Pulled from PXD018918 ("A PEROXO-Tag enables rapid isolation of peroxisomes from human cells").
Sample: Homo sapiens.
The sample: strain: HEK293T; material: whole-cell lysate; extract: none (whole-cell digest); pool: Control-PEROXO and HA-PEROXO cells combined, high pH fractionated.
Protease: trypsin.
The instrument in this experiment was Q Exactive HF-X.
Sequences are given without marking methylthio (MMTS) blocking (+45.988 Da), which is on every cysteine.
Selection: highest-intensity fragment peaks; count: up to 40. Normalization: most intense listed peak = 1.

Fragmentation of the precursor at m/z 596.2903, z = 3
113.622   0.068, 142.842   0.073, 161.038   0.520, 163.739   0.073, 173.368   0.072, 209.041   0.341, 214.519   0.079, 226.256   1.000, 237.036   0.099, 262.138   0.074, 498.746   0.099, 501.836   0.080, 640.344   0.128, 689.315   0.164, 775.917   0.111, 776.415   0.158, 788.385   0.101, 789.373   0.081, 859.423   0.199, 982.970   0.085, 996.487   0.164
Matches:
1) SCGTIGLIHAVANNQDK, probability 90%
Modified residues: only the fixed ones
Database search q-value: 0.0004
Protein match: Ubiquitin carboxyl-terminal hydrolase isozyme L1 (UCHL1, P09936)
Protein positions: 89-105
Measured neutral mass: 1785.849 Da
Specificity: one end was not made by the enzyme
Residues whose order the peaks leave open: S1-C2, G3-I5, G6-I8, A12-Q15, D16-K17
Peak annotations:
- y2+ +DK, 262.138
- y6+, 689.315
- y7+ +V, 788.385
- y8+ +A, 859.423
- y9+ +H, 996.487
- y9++, 498.746
- y12++ +GLI, 640.344
- y15++ +GTI, 775.917
- b2+ +SC, 237.036
- a2+, 209.041
- y15++ isotope, 776.415